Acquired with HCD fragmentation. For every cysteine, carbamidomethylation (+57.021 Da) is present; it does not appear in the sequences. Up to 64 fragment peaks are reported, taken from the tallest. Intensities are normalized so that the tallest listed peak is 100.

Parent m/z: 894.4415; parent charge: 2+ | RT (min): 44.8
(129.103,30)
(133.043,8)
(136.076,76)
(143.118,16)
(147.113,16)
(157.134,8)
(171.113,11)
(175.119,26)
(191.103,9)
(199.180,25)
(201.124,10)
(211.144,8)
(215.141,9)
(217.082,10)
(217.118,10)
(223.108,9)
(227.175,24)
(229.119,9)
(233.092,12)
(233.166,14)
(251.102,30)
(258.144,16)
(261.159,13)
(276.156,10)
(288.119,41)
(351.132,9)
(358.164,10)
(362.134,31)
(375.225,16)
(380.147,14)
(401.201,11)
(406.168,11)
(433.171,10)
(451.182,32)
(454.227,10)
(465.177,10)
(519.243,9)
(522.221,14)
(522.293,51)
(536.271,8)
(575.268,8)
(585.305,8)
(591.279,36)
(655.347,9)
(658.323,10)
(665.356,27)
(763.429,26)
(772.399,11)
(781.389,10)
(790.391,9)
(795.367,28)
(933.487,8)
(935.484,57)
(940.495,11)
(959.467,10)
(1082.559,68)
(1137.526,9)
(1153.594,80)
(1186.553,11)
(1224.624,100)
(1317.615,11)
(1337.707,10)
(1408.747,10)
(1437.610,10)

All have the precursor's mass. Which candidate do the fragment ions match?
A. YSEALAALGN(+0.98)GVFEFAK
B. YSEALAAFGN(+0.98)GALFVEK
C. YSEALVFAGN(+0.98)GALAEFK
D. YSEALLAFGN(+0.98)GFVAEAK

Pick B, YSEALAAFGN(+0.98)GALFVEK. Matched b and y ions by option: 9 for A, 14 for B, 8 for C and 7 for D.

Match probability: 90%
Peak labels: 147.113: y1 +K, 276.156: y2 +E, 375.225: y3 +V, 522.293: y4 +F, 763.429: y7 +GAL, 935.484: y9 +GN(+0.98), 1082.559: y10 +F, 1153.594: y11 +A, 1224.624: y12 +A, 1337.707: y13 +L, 1408.747: y14 +A, 251.102: b2 +YS, 380.147: b3 +E, 451.182: b4 +A, 129.103: y1-H2O, 258.144: y2-H2O, 233.092: b2-H2O, 362.134: b3-H2O, 433.171: b4-H2O, 223.108: a2, 201.124: int. VE-CO, 217.082: int. SE, 229.119: int. VE, 233.166: int. LF-CO, 261.159: int. LF, 288.119: int. SEA, 401.201: int. SEAL, 136.076: imm. Y